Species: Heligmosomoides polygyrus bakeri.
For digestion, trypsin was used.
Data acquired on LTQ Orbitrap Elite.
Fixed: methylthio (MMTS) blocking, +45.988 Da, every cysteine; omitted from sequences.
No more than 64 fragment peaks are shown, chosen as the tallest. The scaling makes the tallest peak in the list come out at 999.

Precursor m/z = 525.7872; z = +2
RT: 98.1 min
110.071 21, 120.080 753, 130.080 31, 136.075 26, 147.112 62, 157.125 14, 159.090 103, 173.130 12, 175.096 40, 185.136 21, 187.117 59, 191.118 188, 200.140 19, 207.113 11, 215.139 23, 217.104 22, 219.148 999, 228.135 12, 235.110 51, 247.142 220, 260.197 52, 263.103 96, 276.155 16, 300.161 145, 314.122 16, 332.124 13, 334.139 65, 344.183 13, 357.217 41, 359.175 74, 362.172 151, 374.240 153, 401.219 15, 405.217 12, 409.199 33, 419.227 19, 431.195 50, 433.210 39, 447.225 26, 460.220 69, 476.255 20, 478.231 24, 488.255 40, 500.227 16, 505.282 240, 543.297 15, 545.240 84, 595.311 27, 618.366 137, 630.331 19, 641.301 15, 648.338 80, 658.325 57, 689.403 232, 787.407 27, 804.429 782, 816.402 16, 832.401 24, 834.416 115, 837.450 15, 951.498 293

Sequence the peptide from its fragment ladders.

The neutral mass of the precursor (m/z 525.7872, 2+) is 1049.560 Da.

From the C-terminus, the y series, with water plus one proton (19.018) as its origin:
y1 147.112: +128.094 = K
y2 260.197: +113.085 = L/I
y3 374.240: +114.043 = N
y4 505.282: +131.042 = M
y5 618.366: +113.084 = L/I
y6 689.403: +71.037 = A
y7 804.429: +115.026 = D
y8 951.498: +147.069 = F
From the last y ion to the intact peptide (MH+): 99.07 = V

b ladder from the N-terminus, baseline proton = 1.007:
b2 247.142: +246.135 = tentatively F + V, order unknown
b3 362.172: +115.030 = D
b4 433.210: +71.038 = A

Matched peptide: VFDAIMNIK. Calculated mass: 1049.558 Da. The mass differences alone cannot distinguish L from I.

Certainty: 99%
Fragment matches:
- 120.080: imm. F
- 147.112: y1
- 200.140: int. NI-CO
- 219.148: a2
- 228.135: int. NI
- 235.110: int. FD-CO
- 247.142: b2
- 260.197: y2
- 263.103: int. FD
- 334.139: int. FDA
- 357.217: y3-NH3
- 359.175: int. IMN
- 362.172: b3
- 374.240: y3
- 431.195: int. DAIM
- 433.210: b4
- 447.225: int. FDAI
- 476.255: y8++
- 488.255: y4-NH3
- 505.282: y4
- 618.366: y5
- 689.403: y6
- 787.407: y7-NH3
- 804.429: y7
- 951.498: y8